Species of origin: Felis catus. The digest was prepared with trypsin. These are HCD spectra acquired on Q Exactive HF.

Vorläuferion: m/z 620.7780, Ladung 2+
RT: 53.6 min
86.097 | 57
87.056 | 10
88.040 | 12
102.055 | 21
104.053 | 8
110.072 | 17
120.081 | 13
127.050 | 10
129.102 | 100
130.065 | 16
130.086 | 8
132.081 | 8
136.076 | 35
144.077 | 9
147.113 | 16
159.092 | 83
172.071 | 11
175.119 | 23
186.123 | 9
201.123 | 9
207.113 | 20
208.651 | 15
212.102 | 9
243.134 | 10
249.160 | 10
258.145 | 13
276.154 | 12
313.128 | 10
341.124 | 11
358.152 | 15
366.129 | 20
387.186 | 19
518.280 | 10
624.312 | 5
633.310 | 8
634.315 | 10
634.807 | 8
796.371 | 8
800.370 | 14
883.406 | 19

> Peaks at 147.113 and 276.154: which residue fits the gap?
Here the gap is 129.041, a match for glutamate (E) with its residue mass of 129.043.

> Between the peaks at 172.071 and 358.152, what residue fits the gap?
The gap comes to 186.081. The residue that fits is tryptophan (W), residue mass 186.079.

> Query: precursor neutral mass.
By the relation M = (m/z − 1.00728) × 2, M is 1239.541 Da.

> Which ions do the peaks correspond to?
147.113 -> y1, 276.154 -> y2, 518.280 -> y4, 633.310 -> y5, 796.371 -> y6, 883.406 -> y7, 172.071 -> b2, 358.152 -> b3, 129.102 -> y1-H2O, 130.086 -> y1-NH3, 258.145 -> y2-H2O, 387.186 -> y3-H2O, 341.124 -> b3-NH3, 87.056 -> a1, 144.077 -> a2, 243.134 -> internal-IE, 366.129 -> internal-SYD, 86.097 -> imm(L/I), 88.040 -> imm(D), 102.055 -> imm(E), 136.076 -> imm(Y), 159.092 -> imm(W)

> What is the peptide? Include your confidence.
NGWSYDIEEK (confidence 99%)

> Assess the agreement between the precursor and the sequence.
Against the calculated m/z of 620.7777, the error is +0.5 ppm.

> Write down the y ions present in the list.
y1, y2, y4, y5, y6 and y7.